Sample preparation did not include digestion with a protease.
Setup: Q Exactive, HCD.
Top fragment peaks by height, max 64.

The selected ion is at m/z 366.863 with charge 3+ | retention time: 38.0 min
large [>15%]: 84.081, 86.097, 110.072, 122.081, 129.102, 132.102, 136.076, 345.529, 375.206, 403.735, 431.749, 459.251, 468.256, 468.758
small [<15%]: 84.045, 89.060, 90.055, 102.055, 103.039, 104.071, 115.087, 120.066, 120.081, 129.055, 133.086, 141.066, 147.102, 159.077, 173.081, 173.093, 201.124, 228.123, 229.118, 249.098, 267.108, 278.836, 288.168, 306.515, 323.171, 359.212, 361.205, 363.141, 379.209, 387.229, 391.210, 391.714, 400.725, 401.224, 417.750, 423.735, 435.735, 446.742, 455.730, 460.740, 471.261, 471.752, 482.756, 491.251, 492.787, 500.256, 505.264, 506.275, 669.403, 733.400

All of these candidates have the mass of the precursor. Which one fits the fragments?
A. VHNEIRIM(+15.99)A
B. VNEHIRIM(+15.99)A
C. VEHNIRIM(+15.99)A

Option C: VEHNIRIM(+15.99)A.

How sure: firm
Peak identities: 84.045 -> imm E-H2O, 86.097 -> imm L/I, 90.055 -> y1, 102.055 -> imm E, 110.072 -> imm H, 173.093 -> y2-CH4SO, 201.124 -> a2, 229.118 -> b2, 345.529 -> parent-CH4SO 3+, 375.206 -> b6 2+, 403.735 -> y7-CH4SO 2+, 431.749 -> b7 2+, 435.735 -> y7 2+, 468.256 -> y8-CH4SO 2+, 491.251 -> y8-H2O 2+, 500.256 -> y8 2+, 505.264 -> b8 2+, 506.275 -> y4, 669.403 -> y6-CH4SO, 733.400 -> y6